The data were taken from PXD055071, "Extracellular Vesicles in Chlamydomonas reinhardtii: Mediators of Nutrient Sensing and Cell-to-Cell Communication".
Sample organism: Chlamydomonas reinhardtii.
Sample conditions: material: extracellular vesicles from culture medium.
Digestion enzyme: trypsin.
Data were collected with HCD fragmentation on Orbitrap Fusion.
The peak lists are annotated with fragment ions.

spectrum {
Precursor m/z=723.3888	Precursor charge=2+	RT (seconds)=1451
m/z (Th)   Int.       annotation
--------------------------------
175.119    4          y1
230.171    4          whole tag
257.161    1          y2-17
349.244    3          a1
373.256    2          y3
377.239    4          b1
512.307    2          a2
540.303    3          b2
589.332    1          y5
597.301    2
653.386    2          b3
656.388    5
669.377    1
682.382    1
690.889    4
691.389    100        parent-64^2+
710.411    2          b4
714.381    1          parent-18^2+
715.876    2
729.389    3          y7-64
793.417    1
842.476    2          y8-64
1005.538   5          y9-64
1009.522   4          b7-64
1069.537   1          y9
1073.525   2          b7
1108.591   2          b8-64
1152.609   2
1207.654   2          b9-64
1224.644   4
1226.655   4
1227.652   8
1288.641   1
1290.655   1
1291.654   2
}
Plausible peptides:
1. (+229.16)-FYLGM(+15.99)SEVVR [highly likely, 90%]
Mods: a TMT 6/10/11-plex tag on the N-terminus and oxidation on M5
Error: +3.0 ppm
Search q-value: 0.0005
Protein's organism: Chlamydomonas reinhardtii
Measured neutral mass: 1444.763 Da
Stretches of unproven order: S6-E7